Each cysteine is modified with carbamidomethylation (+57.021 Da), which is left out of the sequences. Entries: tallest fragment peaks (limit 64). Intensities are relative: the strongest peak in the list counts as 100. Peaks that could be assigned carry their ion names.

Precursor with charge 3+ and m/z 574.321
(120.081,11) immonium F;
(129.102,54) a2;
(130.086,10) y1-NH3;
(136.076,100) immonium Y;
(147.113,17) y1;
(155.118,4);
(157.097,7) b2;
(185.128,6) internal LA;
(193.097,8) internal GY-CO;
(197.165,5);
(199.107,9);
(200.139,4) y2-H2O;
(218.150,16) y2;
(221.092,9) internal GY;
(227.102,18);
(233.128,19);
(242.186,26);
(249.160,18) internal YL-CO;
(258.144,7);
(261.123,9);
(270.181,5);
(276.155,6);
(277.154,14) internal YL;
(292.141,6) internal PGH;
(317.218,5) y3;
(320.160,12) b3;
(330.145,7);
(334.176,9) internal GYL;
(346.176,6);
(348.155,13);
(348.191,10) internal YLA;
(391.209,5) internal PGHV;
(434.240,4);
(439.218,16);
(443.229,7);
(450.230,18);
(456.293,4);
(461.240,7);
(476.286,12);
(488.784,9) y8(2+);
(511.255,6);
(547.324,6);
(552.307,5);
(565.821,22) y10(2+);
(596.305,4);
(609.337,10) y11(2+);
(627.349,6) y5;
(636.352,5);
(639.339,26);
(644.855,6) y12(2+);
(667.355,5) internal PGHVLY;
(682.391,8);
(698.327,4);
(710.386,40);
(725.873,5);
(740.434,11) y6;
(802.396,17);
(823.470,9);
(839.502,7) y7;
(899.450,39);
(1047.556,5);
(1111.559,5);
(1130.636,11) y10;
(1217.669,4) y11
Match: VGYLASPGHVLYFVAK
How sure: 99%
Alternatives: nothing close
Chemical formula: C84H125N19O20 | Matched intensity: 52% | Bond coverage: 12 of 15 | Taxon: Acetivibrio thermocellus | Precursor neutral mass: 1719.941 Da

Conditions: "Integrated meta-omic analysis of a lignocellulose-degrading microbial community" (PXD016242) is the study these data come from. Experimental condition: organism: SEM1b microbial consortium (Ruminiclostridium thermocellum, Coprothermobacter proteolyticus, Methanothermobacter thermautotrophicus and others); material: cells from culture; medium: spruce cellulose medium; time: 13 h. Proteolytic enzyme: trypsin. Measured on Q Exactive (HCD).